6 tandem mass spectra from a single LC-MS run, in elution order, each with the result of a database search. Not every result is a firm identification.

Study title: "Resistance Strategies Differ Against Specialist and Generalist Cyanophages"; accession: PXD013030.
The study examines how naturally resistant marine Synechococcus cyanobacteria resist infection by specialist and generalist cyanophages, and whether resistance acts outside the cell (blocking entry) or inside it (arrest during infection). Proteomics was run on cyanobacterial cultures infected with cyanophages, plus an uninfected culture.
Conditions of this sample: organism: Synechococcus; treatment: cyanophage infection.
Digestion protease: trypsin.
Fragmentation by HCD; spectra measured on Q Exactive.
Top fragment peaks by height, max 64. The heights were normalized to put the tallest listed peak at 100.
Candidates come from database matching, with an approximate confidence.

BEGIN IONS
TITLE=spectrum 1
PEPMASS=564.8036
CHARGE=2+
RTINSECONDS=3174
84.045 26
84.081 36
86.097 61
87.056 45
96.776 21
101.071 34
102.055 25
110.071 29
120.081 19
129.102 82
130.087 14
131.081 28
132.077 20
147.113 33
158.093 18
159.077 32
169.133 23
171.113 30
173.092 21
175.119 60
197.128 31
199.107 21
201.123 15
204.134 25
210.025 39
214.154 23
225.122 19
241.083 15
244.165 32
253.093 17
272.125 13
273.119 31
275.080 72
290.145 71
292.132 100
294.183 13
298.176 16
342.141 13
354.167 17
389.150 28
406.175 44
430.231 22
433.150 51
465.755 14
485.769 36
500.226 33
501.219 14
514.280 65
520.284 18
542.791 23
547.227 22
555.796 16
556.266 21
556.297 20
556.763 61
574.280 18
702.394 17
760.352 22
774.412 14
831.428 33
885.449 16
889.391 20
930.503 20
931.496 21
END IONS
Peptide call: TPVEDNK(cam)LR
How sure: low, 60%
Competing matches: TPVED(cam)NKLR - very low, 10%
Observed mass: 1127.593 Da
Identified fragments (best match): 84.05 -> imm E-H2O | 86.10 -> imm L/I | 87.06 -> imm N | 102.06 -> imm E | 158.09 -> y1-NH3+ | 171.11 -> a2+ | 175.12 -> y1+ | 199.11 -> b2+ | 294.18 -> y4++ | 298.18 -> b3+ | 465.76 -> y7++ | 514.28 -> y8++ | 555.80 -> precursor-H2O++ | 556.30 -> precursor-NH3++ | 702.39 -> y5+ | 831.43 -> y6+ | 930.50 -> y7+

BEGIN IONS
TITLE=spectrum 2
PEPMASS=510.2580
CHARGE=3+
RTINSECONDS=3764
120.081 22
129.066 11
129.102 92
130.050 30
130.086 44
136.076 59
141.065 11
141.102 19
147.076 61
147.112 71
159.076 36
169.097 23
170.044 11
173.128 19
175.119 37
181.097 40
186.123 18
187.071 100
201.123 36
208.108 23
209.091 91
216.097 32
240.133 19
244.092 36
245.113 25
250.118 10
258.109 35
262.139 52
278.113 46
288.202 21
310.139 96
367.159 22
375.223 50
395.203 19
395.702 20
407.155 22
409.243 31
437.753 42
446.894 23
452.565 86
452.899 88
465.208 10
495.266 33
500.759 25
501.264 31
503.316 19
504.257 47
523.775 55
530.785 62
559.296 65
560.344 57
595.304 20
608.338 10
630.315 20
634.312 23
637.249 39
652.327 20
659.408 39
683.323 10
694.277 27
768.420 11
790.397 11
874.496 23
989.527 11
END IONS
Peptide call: QPGEAGDSQVK(cam)IDK
How sure: moderate, 70%
Observed mass: 1527.752 Da
Identified fragments: 129.10 -> y1-H2O+ | 130.09 -> y1-NH3+ | 147.11 -> y1+ | 208.11 -> b2-H2O+ | 209.09 -> b2-NH3+ | 244.09 -> internal AGD | 245.11 -> y2-NH3+ | 258.11 -> internal GEA | 262.14 -> y2+ | 375.22 -> y3+ | 437.75 -> y7++ | 465.21 -> b5-H2O+ | 495.27 -> y8++ | 504.26 -> precursor-H2O+++ | 523.78 -> y9++ | 559.30 -> y10++ | 560.34 -> y4+ | 634.31 -> b12++ | 652.33 -> y12++ | 659.41 -> y5+ | 683.32 -> b13-NH3++ | 874.50 -> y7+ | 989.53 -> y8+

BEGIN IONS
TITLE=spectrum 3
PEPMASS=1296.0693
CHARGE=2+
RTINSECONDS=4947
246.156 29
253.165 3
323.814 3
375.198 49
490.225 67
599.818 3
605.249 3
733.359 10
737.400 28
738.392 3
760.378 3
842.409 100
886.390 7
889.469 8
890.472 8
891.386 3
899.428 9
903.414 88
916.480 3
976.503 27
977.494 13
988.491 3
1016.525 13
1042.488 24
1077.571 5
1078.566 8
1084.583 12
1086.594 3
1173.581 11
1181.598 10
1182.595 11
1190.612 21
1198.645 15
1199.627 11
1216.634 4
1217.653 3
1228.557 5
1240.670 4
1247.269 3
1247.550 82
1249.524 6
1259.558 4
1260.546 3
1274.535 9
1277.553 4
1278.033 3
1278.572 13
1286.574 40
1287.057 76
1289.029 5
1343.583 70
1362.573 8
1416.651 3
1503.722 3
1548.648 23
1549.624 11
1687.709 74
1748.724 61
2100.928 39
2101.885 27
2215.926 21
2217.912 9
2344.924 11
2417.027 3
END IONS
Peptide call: LRQNQSDAEGEDASADQVADDEAR selected as M+1
How sure: high, 90%
Molecular formula: C100H160N34O47
Observed mass: 2590.124 Da (M+1 peak)
Order not fixed by the main ion series: L1-D7, A8-E9, G10-E11, A13-D16, Q17-A19, A23-R24
Identified fragments: 246.16 -> y2+ | 253.17 -> b2-NH3+ | 375.20 -> y3+ | 490.23 -> y4+ | 605.25 -> y5+ | 842.41 -> b7+ | 886.39 -> y8-NH3+ | 903.41 -> y8+ | 1042.49 -> b9+ | 1228.56 -> b11+ | 1247.55 -> y12+ | 1287.06 -> precursor-NH3++ | 1343.58 -> b12+ | 1362.57 -> y13+ | 1548.65 -> y15+ | 1687.71 -> b16+ | 1748.72 -> y17+ | 2215.93 -> b21+

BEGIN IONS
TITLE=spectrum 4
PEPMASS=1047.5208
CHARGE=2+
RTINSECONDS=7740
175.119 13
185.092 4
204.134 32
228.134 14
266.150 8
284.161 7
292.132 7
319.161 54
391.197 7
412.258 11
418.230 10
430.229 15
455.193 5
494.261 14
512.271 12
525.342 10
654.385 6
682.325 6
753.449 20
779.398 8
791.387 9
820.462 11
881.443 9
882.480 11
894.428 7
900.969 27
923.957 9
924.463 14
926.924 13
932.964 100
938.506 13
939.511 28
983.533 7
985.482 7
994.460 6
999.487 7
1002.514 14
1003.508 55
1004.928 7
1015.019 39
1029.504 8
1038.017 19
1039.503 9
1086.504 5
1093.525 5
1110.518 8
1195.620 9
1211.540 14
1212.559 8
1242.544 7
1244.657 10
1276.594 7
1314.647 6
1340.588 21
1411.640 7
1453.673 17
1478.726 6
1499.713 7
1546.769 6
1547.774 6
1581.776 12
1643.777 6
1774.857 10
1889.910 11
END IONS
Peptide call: LDPSVKIETTDDTM(ox)LVN(deam)GK selected as M+1
How sure: low, 55%
Observed mass: 2093.027 Da (M+1 peak)
Identified fragments: 185.09 -> internal PS | 204.13 -> y2+ | 266.15 -> internal PSV-H2O | 284.16 -> internal PSV | 319.16 -> y3+ | 412.26 -> internal PSVK | 418.23 -> y4+ | 494.26 -> b5-H2O+ | 512.27 -> b5+ | 525.34 -> internal PSVKI | 654.39 -> internal PSVKIE | 753.45 -> b7+ | 779.40 -> y7+ | 791.39 -> y14++ | 882.48 -> b8+ | 894.43 -> y8+ | 900.97 -> y17-CH4SO++ | 923.96 -> y17-H2O++ | 924.46 -> y17-NH3++ | 932.96 -> y17++ | 983.53 -> b9+ | 1015.02 -> precursor-CH4SO++ | 1038.02 -> precursor-H2O++ | 1211.54 -> y11+ | 1276.59 -> y12-CH4SO+ | 1314.65 -> b12+ | 1340.59 -> y12+ | 1453.67 -> y13+ | 1581.78 -> y14+ | 1774.86 -> b16+ | 1889.91 -> b17+

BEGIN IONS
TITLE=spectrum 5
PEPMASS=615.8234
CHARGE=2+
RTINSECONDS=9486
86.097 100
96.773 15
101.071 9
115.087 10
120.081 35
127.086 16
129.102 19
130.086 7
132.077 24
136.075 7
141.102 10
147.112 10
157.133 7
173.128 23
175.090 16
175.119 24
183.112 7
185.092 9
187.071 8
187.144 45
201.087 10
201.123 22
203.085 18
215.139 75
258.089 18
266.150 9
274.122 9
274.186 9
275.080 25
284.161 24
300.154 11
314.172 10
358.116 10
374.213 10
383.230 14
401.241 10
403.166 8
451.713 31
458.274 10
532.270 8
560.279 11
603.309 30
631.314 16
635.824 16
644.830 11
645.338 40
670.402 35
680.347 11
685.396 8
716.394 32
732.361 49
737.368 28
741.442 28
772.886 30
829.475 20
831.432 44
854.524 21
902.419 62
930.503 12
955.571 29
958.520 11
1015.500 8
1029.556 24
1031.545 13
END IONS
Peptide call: TLLPC(cam)PMLER selected as M+1
How sure: moderate, 65%
Observed mass: 1229.632 Da (M+1 peak)
Identified fragments: 86.10 -> imm L/I | 175.12 -> y1+ | 187.14 -> a2+ | 215.14 -> b2+ | 451.71 -> y7++ | 645.34 -> y5+ | 902.42 -> y7+ | 1015.50 -> y8+

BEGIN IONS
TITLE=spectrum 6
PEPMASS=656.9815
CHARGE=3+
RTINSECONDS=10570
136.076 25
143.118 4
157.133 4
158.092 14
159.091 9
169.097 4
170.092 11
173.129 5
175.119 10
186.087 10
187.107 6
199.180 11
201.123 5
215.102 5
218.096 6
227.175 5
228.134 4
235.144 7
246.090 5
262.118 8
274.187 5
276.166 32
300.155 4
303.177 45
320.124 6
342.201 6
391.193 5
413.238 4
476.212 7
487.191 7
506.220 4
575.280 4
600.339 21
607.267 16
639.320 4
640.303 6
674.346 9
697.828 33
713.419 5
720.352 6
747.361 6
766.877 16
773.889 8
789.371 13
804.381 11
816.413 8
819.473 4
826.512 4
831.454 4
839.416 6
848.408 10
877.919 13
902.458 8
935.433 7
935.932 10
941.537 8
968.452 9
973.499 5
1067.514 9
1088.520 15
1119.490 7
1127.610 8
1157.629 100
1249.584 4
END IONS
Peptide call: VDFNVPLNEAGAITDDTR plus a sodium ion in place of a proton (+21.982 Da), site not determined
How sure: high, 90%
Observed mass: 1967.923 Da
Identified fragments: 158.09 -> y1-NH3+ | 175.12 -> y1+ | 187.11 -> a2+ | 215.10 -> b2+ | 276.17 -> y2+ | 391.19 -> y3+ | 476.21 -> b4+ | 506.22 -> y4+ | 575.28 -> b5+ | 607.27 -> y5+ | 640.30 -> y12-H2O++ | 697.83 -> y13++ | 720.35 -> y6+ | 747.36 -> y14++ | 804.38 -> y15++ | 848.41 -> y8+ | 877.92 -> y16++ | 935.43 -> y17++ | 935.93 -> y17++ iso1 | 1249.58 -> b12+